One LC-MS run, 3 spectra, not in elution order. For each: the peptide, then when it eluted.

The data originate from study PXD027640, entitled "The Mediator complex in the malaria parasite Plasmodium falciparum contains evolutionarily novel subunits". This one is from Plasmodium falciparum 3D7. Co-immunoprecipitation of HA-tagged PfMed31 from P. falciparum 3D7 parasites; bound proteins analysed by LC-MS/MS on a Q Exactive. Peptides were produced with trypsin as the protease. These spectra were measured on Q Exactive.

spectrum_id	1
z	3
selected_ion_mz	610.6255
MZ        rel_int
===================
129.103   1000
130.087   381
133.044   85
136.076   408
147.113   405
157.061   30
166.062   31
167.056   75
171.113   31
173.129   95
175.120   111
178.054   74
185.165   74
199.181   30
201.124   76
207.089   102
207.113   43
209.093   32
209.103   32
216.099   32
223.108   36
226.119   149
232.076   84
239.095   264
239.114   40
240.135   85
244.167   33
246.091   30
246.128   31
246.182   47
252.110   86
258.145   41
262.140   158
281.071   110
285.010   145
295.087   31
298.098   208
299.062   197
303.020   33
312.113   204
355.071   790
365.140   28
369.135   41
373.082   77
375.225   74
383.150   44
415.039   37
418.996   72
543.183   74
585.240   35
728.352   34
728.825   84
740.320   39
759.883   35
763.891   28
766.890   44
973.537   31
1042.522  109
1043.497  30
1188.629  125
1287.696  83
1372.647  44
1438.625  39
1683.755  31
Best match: C[Carbamidomethyl]HAC[Propionamide]VGGTVVREDIDK (strong)
Annotation:
mz,ion
129.103,y1-H2O
147.113,y1
130.087,y1-NH3
298.098,b2
262.140,y2
1188.629,y11
133.044,a1
240.135,internal GTV-H2O
1287.696,y12
375.225,y3
543.183,b4
383.150,internal HAC[Propionamide]
766.890,y14 2+
258.145,internal GTV
369.135,b3
1438.625,b13-NH3
216.099,internal GGT
1683.755,b15
973.537,y8
Recorded at 10.8 min

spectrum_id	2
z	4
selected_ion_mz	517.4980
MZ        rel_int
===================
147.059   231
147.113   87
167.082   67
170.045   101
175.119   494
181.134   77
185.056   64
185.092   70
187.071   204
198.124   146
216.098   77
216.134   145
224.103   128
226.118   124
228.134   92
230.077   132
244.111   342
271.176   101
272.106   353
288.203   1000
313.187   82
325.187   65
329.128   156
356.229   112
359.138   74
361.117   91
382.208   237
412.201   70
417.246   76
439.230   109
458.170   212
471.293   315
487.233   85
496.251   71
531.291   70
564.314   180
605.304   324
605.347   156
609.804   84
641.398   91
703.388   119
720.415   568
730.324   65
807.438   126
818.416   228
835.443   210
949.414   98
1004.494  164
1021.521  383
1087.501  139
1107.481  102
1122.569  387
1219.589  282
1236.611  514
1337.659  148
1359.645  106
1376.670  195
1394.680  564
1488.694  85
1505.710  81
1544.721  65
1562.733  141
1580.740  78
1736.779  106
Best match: KSPC[Propionamide]GEGTNTWDRFELR (strong)
Annotation:
mz,ion
288.203,y2
720.415,y5
1394.680,y11
1236.611,y9
175.119,y1
1122.569,y8
1021.521,y7
272.106,internal PC[Propionamide]
244.111,internal PC[Propionamide]-CO
1219.589,y9-NH3
818.416,y6-NH3
458.170,internal PC[Propionamide]GE
835.443,y6
187.071,internal GE
1376.670,y11-H2O
564.314,y4
1004.494,y7-NH3
329.128,internal PC[Propionamide]G
1337.659,y10
198.124,b2-H2O
216.134,b2
1562.733,y13-H2O
703.388,y5-NH3
1736.779,y14-H2O
271.176,y2-NH3
361.117,internal C[Propionamide]GE
487.233,b4
609.804,y9-H2O 2+
313.187,b3
1505.710,y12-H2O
1580.740,y13
216.098,internal TN
417.246,y3
359.138,internal SPC[Propionamide]
185.092,internal SP
167.082,internal SP-H2O
730.324,b7
Recorded at 22.6 min

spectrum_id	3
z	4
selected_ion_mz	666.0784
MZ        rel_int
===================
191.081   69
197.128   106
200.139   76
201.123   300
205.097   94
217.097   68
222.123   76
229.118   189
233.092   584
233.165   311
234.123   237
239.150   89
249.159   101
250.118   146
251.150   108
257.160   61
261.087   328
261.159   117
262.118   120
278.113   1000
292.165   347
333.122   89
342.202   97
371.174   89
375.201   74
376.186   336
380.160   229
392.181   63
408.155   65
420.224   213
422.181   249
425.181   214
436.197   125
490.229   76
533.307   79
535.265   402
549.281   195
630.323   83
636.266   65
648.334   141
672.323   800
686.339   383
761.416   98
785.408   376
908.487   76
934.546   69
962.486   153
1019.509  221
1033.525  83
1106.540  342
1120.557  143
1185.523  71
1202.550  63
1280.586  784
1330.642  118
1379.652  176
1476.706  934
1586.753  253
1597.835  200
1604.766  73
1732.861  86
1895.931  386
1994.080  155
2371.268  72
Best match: YNFLDIYKQPVC[Propionamide]SAYLHLC[Carbamidomethyl]SR (strong)
Annotation:
mz,ion
278.113,b2
1476.706,y12
672.323,y5
1280.586,y10
535.265,y4
1895.931,y15
785.408,y6
292.165,internal YK
1106.540,y9
376.186,internal FLD
261.087,b2-NH3
233.165,internal FL-CO
201.123,internal LD-CO
1586.753,y13-H2O
422.181,y3
234.123,internal NF-CO
1019.509,y8
425.181,b3
420.224,internal YKQ
229.118,internal LD
1379.652,y11
250.118,a2
1120.557,b18 2+
262.118,internal NF
261.159,internal FL
251.150,internal LH
197.128,internal PV
342.202,internal LDI
371.174,internal PVC[Propionamide]
333.122,internal C[Propionamide]SA
1732.861,y14
533.307,internal IYKQ
490.229,internal NFLD
375.201,internal NFL
1604.766,y13
408.155,b3-NH3
636.266,b5-NH3
392.181,internal DIY
257.160,internal KQ
Recorded at 41.9 min